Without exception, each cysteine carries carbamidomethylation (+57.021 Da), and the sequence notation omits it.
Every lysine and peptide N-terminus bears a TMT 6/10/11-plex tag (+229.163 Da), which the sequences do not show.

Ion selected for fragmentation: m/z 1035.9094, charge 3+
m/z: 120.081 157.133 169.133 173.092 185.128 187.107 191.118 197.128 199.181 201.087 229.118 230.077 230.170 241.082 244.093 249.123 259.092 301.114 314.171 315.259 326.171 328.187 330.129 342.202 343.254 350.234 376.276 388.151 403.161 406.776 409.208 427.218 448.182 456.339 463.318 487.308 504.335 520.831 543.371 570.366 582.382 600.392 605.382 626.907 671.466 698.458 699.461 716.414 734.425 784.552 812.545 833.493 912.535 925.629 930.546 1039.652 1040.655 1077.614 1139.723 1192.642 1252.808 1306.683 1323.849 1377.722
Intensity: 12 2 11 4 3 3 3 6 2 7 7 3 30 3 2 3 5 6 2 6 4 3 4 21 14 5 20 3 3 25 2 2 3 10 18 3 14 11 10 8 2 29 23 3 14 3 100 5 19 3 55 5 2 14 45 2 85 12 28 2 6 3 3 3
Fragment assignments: 376.276 (y1), 504.335 (y2), 605.382 (y3), 734.425 (y4), 833.493 (y5), 930.546 (y6), 1077.614 (y7), 1192.642 (y8), 1306.683 (y9), 1377.722 (y10), 343.254 (b1), 456.339 (b2), 543.371 (b3), 600.392 (b4), 699.461 (b5), 812.545 (b6), 925.629 (b7), 1040.655 (b8), 1139.723 (b9), 1252.808 (b10), 1323.849 (b11), 487.308 (y2-NH3), 716.414 (y4-H2O), 912.535 (y6-H2O), 582.382 (b4-H2O), 315.259 (a1), 671.466 (a5), 784.552 (a6), 157.133 (internal IA-CO), 169.133 (internal PV-CO), 173.092 (internal AE-CO), 185.128 (internal IA), 197.128 (internal PV), 201.087 (internal AE), 229.118 (internal LD), 230.077 (internal ND), 241.082 (internal EE-H2O), 259.092 (internal EE), 301.114 (internal AND), 314.171 (internal IAE), 326.171 (internal PVE), 328.187 (internal LDV), 330.129 (internal AEE), 342.202 (internal ILD), 427.218 (internal PVET), 448.182 (internal FAND), 120.081 (F immonium), 230.170 (cleaved tag)
Proposed peptide: ILSGVILDVIAEEFANDFPVETQK - almost certain, 99%
Molecular formula: C137[13C]8H231N29[15N]2O43
Calculated monoisotopic mass: 3104.7051 Da
Matched intensity: 87%
Cleavages seen: 21 of 23
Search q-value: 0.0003
Measured neutral mass: 3104.706 Da

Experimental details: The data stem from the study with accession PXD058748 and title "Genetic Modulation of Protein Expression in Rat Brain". The material is from Rattus norvegicus. Sample details: material: whole brain. enzyme=trypsin. Note that the data were acquired on Orbitrap Fusion with HCD fragmentation.